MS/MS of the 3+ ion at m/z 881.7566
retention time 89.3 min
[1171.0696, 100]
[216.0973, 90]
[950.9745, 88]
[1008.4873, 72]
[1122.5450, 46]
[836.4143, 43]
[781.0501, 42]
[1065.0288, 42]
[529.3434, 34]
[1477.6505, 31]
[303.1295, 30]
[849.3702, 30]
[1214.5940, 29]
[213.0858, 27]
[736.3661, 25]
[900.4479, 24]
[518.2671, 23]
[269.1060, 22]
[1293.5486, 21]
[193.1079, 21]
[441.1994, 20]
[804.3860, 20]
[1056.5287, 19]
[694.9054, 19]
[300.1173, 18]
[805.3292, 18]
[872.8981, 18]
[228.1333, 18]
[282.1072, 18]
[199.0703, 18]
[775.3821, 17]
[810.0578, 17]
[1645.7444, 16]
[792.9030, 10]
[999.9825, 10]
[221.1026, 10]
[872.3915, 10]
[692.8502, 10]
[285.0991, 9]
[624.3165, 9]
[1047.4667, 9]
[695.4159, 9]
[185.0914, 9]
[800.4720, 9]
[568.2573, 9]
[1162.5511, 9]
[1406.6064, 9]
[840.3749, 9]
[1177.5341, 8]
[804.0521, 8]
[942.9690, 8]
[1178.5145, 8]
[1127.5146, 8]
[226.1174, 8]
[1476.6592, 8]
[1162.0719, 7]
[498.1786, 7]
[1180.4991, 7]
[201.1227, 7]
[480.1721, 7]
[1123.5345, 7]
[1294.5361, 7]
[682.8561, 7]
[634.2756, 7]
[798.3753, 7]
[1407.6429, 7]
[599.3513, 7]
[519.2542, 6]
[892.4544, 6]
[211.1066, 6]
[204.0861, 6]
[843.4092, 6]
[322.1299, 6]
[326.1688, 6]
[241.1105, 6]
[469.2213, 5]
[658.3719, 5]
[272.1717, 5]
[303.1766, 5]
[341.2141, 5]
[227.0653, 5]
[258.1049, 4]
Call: TNSPDLDTQSLSHSSGTDRDLLQR
Certainty: confident, 99%
Mods: none
Chemical formula: C106H175N35O44
Monoisotopic mass: 2642.2532 Da
Bond coverage: 15 of 23
Order not fixed by the main ion series: T1-N2, S14-D18, R19-D20, Q23-R24
Annotated peaks: 185.0914 [internal SP], 199.0703 [b2-NH3+], 201.1227 [internal SL], 213.0858 [internal PD], 216.0973 [b2+], 282.1072 [internal SPD-H2O], 300.1173 [internal SPD], 303.1295 [b3+], 303.1766 [y2+], 326.1688 [internal PDL], 441.1994 [internal PDLD], 498.1786 [b5-NH3+], 529.3434 [y4+], 624.3165 [y11++], 692.8502 [y12++], 736.3661 [y13++], 781.0501 [y21+++], 792.9030 [y14++], 800.4720 [y6+], 810.0578 [y22+++], 836.4143 [y15++], 900.4479 [y16++], 950.9745 [y17++], 999.9825 [y18-NH3++], 1008.4873 [y18++], 1056.5287 [y9-NH3+], 1065.0288 [y19++], 1122.5450 [y20++], 1162.0719 [y21-H2O++], 1214.5940 [y22++]

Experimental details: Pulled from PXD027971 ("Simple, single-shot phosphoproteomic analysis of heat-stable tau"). The study covers Macaca mulatta and Rattus norvegicus. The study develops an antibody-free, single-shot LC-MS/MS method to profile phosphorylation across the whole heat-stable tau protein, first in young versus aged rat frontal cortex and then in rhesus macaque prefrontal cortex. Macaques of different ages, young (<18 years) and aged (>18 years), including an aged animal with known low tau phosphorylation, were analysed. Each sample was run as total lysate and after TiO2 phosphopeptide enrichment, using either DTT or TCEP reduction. Experimental condition: material: dorsolateral prefrontal cortex; time: 25.3 years of age; age group: aged; extract: heat-stable fraction, total lysate (unenriched). The digest was prepared with trypsin. The experiment used Q Exactive as its mass spectrometer.